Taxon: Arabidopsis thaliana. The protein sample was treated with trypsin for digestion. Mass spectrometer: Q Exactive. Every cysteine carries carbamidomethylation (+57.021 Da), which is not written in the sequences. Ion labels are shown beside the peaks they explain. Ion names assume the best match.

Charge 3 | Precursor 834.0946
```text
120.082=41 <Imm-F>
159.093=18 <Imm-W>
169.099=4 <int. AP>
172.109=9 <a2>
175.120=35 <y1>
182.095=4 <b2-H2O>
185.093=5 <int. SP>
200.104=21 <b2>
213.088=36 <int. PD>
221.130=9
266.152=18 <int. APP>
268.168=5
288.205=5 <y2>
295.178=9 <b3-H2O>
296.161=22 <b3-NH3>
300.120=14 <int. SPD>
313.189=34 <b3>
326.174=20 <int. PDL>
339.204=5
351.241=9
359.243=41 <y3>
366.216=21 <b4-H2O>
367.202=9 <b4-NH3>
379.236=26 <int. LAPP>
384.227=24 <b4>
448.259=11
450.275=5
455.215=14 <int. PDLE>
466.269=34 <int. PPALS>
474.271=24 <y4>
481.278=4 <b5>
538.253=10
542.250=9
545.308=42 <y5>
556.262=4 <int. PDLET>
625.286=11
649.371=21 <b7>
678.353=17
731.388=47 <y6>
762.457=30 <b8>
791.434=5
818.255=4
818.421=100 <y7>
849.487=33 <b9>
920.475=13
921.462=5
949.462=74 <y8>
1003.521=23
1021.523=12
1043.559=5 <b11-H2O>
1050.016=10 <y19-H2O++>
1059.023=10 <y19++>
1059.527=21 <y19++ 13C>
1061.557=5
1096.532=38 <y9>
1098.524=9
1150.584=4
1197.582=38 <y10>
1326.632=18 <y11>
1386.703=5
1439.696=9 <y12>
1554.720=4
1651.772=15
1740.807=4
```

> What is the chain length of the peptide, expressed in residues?
23 residues in total.

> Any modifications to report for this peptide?
The answer is no.

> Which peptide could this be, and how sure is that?
QALAPPALSPDLETFMSWADAIR, very strong

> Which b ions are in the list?
b2, b3, b4, b5, b7, b8 and b9.

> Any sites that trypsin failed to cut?
Zero missed sites.

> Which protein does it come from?
Pyruvate, phosphate dikinase 1, chloroplastic (PPDK, O23404), residues 600 to 622; it is shared, with other genes numbering 3.